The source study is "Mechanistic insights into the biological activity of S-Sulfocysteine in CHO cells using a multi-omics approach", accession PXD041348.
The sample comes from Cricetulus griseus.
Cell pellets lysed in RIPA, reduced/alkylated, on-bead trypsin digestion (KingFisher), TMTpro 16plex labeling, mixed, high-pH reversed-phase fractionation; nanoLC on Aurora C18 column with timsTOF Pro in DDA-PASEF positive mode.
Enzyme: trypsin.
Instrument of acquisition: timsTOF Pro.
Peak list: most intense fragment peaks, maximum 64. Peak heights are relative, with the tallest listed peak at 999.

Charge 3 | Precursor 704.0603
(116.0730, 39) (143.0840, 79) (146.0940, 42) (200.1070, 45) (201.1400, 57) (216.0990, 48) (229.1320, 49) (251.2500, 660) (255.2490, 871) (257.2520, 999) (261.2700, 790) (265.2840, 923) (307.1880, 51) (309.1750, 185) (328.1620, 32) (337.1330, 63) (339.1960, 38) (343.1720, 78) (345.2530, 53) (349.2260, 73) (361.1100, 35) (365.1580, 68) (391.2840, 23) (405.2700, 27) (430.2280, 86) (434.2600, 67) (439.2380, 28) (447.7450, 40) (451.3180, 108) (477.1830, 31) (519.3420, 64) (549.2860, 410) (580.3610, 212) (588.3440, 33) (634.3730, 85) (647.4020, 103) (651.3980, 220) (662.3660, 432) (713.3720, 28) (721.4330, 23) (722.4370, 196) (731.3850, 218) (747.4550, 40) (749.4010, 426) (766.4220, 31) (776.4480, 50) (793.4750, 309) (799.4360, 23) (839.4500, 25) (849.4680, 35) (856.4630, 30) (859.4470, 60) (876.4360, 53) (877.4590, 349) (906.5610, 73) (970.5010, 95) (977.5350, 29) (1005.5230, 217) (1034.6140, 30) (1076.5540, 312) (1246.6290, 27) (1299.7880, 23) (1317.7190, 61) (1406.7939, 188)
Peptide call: [TMTpro]-EDLSQQAQLAAAEK[TMTpro]
P(correct): 99%
Mods: a TMTpro tag on the N-terminus and a TMTpro tag on K14; Monoisotopic mass: 2109.1563 Da; Error: +1.3 ppm; Matched intensity: 38%; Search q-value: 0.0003; Measured neutral mass: 2109.159 Da; Termini: one end was not made by the enzyme; Order taken from the database: none
Labelled peaks: y1 +K[TMTpro] at 451.32, y2 +E at 580.36, y3 +A at 651.40, y4 +A at 722.44, y5 +A at 793.48, y6 +L at 906.56, y7 +Q at 1034.61, b1 +[TMTpro]-E at 434.26, b2 +D at 549.29, b3 +L at 662.37, b4 +S at 749.40, b5 +Q at 877.46, b6 +Q at 1005.52, b7 +A at 1076.55, b9 +QL at 1317.72, y5-NH3 at 776.45, b4-H2O at 731.39, b5-H2O at 859.45, a3 at 634.37, a5 at 849.47, int QQA at 328.16